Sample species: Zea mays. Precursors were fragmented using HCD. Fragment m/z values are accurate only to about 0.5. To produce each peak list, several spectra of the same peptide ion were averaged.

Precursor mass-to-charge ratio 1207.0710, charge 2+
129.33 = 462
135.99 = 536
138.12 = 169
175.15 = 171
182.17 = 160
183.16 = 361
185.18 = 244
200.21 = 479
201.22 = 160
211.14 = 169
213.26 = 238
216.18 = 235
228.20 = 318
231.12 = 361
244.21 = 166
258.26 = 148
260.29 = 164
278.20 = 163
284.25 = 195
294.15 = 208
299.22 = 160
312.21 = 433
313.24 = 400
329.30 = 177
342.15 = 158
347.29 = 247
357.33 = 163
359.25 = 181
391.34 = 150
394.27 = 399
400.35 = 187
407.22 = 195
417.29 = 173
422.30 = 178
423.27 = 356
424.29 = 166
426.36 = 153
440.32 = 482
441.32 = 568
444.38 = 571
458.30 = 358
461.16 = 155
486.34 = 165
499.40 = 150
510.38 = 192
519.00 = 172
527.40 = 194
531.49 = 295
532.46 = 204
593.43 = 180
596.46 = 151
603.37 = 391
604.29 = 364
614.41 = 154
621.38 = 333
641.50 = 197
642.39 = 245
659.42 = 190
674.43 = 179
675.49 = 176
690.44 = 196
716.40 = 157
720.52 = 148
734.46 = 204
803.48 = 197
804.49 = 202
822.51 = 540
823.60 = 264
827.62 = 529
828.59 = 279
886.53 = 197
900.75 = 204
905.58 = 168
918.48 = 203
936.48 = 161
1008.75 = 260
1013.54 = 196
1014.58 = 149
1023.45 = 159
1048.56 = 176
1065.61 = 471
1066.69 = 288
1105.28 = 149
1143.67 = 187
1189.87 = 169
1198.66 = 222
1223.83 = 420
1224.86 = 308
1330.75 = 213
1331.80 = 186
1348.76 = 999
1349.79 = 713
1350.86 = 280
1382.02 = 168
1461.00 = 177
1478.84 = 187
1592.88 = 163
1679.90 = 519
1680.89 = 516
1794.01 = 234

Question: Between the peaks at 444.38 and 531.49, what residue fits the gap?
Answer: The spacing of 87.11 matches serine (S), whose residue mass is 87.03.

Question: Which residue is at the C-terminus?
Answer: Leucine or isoleucine, L/I.

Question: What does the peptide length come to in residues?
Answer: 20 amino acid residues.

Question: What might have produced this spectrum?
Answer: QVTEYISDEPWGWYQSPSKL (99%)

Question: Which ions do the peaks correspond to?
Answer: 260.29 -> y2; 347.29 -> y3; 444.38 -> y4; 531.49 -> y5; 659.42 -> y6; 822.51 -> y7; 1065.61 -> y9; 1348.76 -> y11; 1592.88 -> y13; 1679.90 -> y14; 228.20 -> b2; 329.30 -> b3; 458.30 -> b4; 621.38 -> b5; 734.46 -> b6; 936.48 -> b8; 426.36 -> y4-H2O; 642.39 -> y6-NH3; 211.14 -> b2-NH3; 312.21 -> b3-NH3; 440.32 -> b4-H2O; 441.32 -> b4-NH3; 603.37 -> b5-H2O; 716.40 -> b6-H2O; 803.48 -> b7-H2O; 918.48 -> b8-H2O; 200.21 -> a2; 593.43 -> a5; 804.49 -> b7-NH3 or y7-H2O; 1048.56 -> b9-NH3 or y9-NH3; 1330.75 -> y11-H2O or b11-H2O; 135.99 -> imm. Y; 823.60 -> y7 M+1; 1066.69 -> y9 M+1; 1349.79 -> y11 M+1; 1680.89 -> y14 M+1

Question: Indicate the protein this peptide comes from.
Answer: Aminoaldehyde dehydrogenase 1a (AMADH1A, C0P9J6), residues 486 to 505.

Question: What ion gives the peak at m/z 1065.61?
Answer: That peak, m/z 1065.61, is y9: the last 9 residues (GWYQSPSKL), charge 1+.